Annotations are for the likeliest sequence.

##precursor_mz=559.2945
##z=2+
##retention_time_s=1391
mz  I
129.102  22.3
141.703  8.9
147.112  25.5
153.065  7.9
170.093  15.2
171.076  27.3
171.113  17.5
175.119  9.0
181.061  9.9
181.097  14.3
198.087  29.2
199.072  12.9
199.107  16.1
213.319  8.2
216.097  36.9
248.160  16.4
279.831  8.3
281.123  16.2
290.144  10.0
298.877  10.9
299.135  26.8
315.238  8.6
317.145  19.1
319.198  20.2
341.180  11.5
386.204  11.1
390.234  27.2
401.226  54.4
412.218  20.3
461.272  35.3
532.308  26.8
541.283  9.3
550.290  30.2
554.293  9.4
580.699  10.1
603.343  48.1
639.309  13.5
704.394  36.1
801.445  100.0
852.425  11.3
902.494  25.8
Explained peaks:
129.102	y1-H2O
147.112	y1
171.113	internal-TP-CO
181.097	internal-TP-H2O
198.087	b2-H2O
199.072	b2-NH3
199.107	internal-TP
216.097	b2
248.160	y2
299.135	b3-H2O
317.145	b3
319.198	y3
341.180	internal-PTAA
390.234	y4
401.226	y9^2+
412.218	internal-PTAAA
461.272	y5
532.308	y6
550.290	precursor-H2O^2+
603.343	y7
639.309	b7-H2O
704.394	y8
801.445	y9
852.425	b10-H2O
902.494	y10
Likeliest peptide: QSTPTAAAAATK (confident)
PTMs: none | Error: -2.7 ppm | Intensity explained: 79% | Bond coverage: 10 of 11 | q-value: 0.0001 | Precursor neutral mass: 1116.574 Da

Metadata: The sample was sourced from Marchantia polymorpha. Peptides were generated by digestion with trypsin. MS2 spectra: HCD, acquired on Orbitrap Exploris 480.